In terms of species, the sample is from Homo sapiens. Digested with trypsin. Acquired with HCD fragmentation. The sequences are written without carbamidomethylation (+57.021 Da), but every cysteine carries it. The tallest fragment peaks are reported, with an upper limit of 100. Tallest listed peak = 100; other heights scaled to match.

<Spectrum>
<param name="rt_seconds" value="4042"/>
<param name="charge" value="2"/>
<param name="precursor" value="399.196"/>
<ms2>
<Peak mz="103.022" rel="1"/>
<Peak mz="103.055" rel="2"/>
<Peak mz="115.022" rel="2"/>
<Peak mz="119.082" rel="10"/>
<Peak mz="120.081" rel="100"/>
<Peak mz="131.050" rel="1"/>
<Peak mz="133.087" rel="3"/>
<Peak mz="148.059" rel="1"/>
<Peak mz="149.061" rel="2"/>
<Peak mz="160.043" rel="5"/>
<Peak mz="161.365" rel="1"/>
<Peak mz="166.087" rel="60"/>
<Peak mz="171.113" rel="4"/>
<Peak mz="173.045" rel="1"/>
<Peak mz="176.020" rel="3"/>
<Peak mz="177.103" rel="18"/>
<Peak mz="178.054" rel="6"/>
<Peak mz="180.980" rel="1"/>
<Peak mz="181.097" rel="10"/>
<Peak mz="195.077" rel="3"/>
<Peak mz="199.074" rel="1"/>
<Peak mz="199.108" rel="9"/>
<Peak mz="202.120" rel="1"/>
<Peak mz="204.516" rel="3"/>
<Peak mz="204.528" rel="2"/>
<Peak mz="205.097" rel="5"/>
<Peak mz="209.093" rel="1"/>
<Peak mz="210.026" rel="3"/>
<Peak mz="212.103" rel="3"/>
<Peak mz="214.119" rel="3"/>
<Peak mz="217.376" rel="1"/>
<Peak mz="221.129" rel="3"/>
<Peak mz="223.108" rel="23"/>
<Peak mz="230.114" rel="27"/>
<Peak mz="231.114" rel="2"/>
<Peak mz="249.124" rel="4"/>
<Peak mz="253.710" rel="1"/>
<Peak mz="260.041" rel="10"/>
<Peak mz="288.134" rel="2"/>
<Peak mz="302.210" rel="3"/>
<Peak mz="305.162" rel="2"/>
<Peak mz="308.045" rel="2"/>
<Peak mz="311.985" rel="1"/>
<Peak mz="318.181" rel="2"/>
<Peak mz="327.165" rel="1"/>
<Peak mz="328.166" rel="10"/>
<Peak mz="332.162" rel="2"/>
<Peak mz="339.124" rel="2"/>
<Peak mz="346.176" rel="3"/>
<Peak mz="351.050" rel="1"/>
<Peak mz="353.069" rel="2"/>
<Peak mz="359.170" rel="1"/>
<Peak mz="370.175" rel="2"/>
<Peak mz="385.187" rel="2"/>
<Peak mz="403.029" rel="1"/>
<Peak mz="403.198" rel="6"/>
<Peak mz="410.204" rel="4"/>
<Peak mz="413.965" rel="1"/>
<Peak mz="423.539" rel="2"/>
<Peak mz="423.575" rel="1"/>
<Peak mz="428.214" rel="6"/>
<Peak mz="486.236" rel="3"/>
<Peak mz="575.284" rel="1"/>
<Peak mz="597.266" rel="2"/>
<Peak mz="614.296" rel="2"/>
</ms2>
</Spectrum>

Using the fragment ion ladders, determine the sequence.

Given a precursor m/z of 399.196 and a charge of 2+, the neutral mass equals 796.377 Da.

y ladder (C-terminus first), start = water + proton (19.018):
y1 166.087: +147.069 = F
y2 223.108: +57.021 = G
y3 370.175: +147.067 = F
Gap from the last y ion to MH+: 427.21 = residues left unassigned

Beginning at a proton (1.007), read the b ions from the N-terminus:
b2 230.114: +229.107 = a gap that could be Q + T
b3 327.165: +97.051 = P
b4 428.214: +101.049 = T
b5 575.284: +147.070 = F
Last b ion to whole peptide (MH+, less water): 204.09 = a gap that could be F + G

What the steps support is [229.107]PTFGF; they leave the rest open.

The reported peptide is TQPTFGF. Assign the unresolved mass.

229.107 = TQ (calculated 229.106)
Total: 796.376 Da calculated, 796.377 Da from the precursor.

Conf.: highly likely
Labelled peaks: 120.081: imm F | 166.087: y(1) | 230.114: b(2) | 223.108: y(2) | 328.166: internal-PTF-H2O | 181.097: internal-PT-H2O | 199.108: internal-PT | 428.214: b(4) | 403.198: internal-PTFG | 205.097: y(2)-H2O | 410.204: b(4)-H2O | 171.113: internal-PT-CO | 249.124: internal-TF | 346.176: internal-PTF | 221.129: internal-TF-CO | 212.103: b(2)-H2O | 614.296: b(6)-H2O | 231.114: internal-TF-H2O | 370.175: y(3) | 202.120: a(2) | 327.165: b(3) | 575.284: b(5)